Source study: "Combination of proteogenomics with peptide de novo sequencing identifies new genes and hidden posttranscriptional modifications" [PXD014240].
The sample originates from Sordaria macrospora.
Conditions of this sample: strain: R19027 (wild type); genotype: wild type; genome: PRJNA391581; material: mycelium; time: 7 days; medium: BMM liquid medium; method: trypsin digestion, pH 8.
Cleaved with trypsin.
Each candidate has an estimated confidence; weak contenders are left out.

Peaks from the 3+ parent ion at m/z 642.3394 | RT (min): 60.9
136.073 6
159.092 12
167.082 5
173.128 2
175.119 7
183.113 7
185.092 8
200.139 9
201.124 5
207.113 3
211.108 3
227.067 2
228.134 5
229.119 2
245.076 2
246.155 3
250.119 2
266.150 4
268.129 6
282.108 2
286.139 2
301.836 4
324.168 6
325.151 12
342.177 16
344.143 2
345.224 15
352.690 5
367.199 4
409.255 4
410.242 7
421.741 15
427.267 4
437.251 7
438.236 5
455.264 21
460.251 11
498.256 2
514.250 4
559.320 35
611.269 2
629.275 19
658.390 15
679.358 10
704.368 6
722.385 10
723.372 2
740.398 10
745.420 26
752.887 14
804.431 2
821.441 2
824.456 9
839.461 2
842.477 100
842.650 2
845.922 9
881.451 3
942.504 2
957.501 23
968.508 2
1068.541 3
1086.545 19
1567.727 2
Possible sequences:
1) QVNIPSTVEDPSVVDVAR 99%
Modified residues: none
Elemental formula: C82H137N23O30
Error: +3.2 ppm
Matched intensity: 81%
Backbone bonds with an ion: 14 of 17
Source protein: Uncharacterized protein (SMACR_06580, A0A8S8ZPQ5)
Protein's organism: Sordaria macrospora
Precursor neutral mass: 1923.996 Da
Order not shown by the fragments: Q1-V2, P5-T7
Interpreted peaks: [(167.08, "PS-18 internal"), (173.13, "TV-28 internal"), (175.12, "y1"), (183.11, "TV-18 internal"), (185.09, "PS internal"), (200.14, "a2"), (201.12, "TV internal"), (211.11, "b2-17"), (227.07, "ED-18 internal"), (228.13, "b2"), (229.12, "VE internal"), (245.08, "ED internal"), (246.16, "y2"), (268.13, "PST-18 internal"), (286.14, "PST internal"), (324.17, "b3-18"), (325.15, "b3-17"), (342.18, "b3"), (344.14, "VED internal"), (345.22, "y3"), (421.74, "y8^2+"), (427.27, "a4"), (437.25, "b4-18"), (438.24, "b4-17"), (455.26, "b4"), (460.25, "y4"), (498.26, "PSVVD internal"), (514.25, "PSTVE internal"), (559.32, "y5"), (629.28, "PSTVED internal"), (658.39, "y6"), (722.39, "b7-18"), (723.37, "b7-17"), (740.40, "b7"), (745.42, "y7"), (824.46, "y8-18"), (839.46, "b8"), (842.48, "y8"), (957.50, "y9"), (968.51, "b9"), (1068.54, "y10-18"), (1086.55, "y10")]